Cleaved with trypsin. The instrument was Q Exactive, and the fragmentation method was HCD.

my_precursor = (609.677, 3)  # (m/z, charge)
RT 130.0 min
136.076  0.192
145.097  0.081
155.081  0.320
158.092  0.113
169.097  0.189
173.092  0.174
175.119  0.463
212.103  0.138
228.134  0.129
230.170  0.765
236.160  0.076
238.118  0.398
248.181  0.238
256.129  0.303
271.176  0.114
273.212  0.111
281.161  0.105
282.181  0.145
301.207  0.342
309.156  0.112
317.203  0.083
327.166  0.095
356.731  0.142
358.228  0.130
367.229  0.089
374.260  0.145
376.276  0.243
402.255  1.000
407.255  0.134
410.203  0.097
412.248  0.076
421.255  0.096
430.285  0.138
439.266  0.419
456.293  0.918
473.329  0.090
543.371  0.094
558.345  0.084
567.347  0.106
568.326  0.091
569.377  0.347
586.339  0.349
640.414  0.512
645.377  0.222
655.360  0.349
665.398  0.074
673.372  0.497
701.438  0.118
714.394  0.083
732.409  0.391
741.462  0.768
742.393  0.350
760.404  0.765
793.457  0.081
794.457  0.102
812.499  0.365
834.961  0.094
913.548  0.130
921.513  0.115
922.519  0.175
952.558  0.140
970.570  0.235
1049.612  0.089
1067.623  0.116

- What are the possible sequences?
  (+229.16)-ATPSSSPGTATALPALR (almost certain)

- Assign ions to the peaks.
    145.097 int TA-CO
  155.081 int PG
  158.092 y1-NH3
  169.097 int PA
  173.092 int TA
  175.119 y1
  230.170 intact tag
  238.118 int PGT-H2O
  256.129 int PGT
  271.176 y2-NH3
  273.212 a1
  282.181 int ALP
  301.207 b1
  327.166 int PGTA
  374.260 a2
  402.255 b2
  439.266 y4-NH3
  456.293 y4
  558.345 a4
  568.326 b4-H2O
  569.377 y5
  586.339 b4
  640.414 y6
  645.377 a5
  655.360 b5-H2O
  673.372 b5
  732.409 a6
  741.462 y7
  742.393 b6-H2O
  760.404 b6
  812.499 y8
  913.548 y9
  952.558 y10-H2O
  970.570 y10
  1049.612 y11-H2O
  1067.623 y11

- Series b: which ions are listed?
  b1, b2, b4, b5 and b6.

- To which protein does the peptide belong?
  Mucin-5B (MUC5B, Q9HC84), residues 1953 to 1969.

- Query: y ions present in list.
  y1, y4, y5, y6, y7, y8, y9, y10 and y11.

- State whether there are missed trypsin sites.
  No.